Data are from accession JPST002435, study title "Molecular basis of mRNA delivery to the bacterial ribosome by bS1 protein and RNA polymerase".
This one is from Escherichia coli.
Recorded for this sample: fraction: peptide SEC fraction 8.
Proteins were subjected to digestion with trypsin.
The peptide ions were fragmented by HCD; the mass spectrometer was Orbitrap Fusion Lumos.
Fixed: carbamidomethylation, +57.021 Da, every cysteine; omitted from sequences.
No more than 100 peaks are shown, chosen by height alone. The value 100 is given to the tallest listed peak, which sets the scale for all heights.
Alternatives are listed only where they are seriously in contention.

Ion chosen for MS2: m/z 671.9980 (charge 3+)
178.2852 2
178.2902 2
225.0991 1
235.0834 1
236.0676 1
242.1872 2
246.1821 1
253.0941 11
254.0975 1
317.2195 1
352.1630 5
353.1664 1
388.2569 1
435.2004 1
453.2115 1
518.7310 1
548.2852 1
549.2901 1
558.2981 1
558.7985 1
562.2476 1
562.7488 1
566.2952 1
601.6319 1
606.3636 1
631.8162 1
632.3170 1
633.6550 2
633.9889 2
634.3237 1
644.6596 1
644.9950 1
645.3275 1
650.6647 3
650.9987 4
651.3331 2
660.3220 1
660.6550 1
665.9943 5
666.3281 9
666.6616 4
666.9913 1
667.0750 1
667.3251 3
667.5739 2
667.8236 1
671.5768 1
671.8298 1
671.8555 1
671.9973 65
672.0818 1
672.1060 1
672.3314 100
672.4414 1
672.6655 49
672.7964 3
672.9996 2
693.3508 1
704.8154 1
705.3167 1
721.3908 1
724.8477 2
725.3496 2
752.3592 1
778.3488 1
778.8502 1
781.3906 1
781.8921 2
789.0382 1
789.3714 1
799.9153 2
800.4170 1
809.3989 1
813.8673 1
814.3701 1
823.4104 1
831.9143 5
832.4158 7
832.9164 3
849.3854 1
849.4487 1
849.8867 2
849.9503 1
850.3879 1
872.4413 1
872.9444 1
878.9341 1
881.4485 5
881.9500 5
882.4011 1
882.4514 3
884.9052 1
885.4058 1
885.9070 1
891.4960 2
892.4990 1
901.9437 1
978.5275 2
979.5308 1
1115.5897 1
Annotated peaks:
y2	246.1821
y3	317.2195
y4	388.2569
y6	606.3636
y7	721.3908
y9	891.4960
y10	978.5275
y11	1115.5897
y11^2	558.2981
y12^2	631.8162
y14^2	724.8477
y15^2	781.3906
y16^2	831.9143
y17^2	881.4485
y18^3	633.6550
b2	253.0941
b3	352.1630
b4	453.2115
b5	566.2952
b7	752.3592
b9^2	518.7310
b10^2	562.2476
b13^2	704.8154
b14^2	778.3488
b15^2	813.8673
b16^2	849.3854
b17^2	884.9052
y16-64^2	799.9153
y17-64^2	849.4487
y17-18^2	872.4413
b2-18	235.0834
b4-18	435.2004
b5-18	548.2852
a2	225.0991
prec-64^3	650.6647
prec-18^3	665.9943
prec-17^3	666.3281
prec^3	671.9973
b2 isotope	254.0975
b3 isotope	353.1664
y11^2 isotope	558.7985
b10^2 isotope	562.7488
y12^2 isotope	632.3170
y18^3 isotope	633.9889
y18^3 2nd isotope	634.3237
prec-64^3 isotope	650.9987
prec-64^3 2nd isotope	651.3331
prec-17^3 isotope	666.6616
prec-17^3 2nd isotope	666.9913
prec^3 isotope	672.3314
prec^3 2nd isotope	672.6655
prec^3 3rd isotope	672.9996
b13^2 isotope	705.3167
y14^2 isotope	725.3496
b14^2 isotope	778.8502
y15^2 isotope	781.8921
y16-64^2 isotope	800.4170
b15^2 isotope	814.3701
y16^2 isotope	832.4158
y16^2 2nd isotope	832.9164
b16^2 isotope	849.8867
y17-64^2 isotope	849.9503
b16^2 2nd isotope	850.3879
y17-18^2 isotope	872.9444
y17^2 isotope	881.9500
y17^2 2nd isotope	882.4514
y9 isotope	892.4990
y10 isotope	979.5308
Peptide: DHVTLGEM[Oxidation]HSGLDFAAAVK
Estimated probability: 99%
Alternatives: none in contention
Modified residues: oxidation on M8
Elemental formula: C87H136N24O29S
Monoisotopic mass: 2012.9626 Da
Intensity explained: 91%
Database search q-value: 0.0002
Organism: Escherichia coli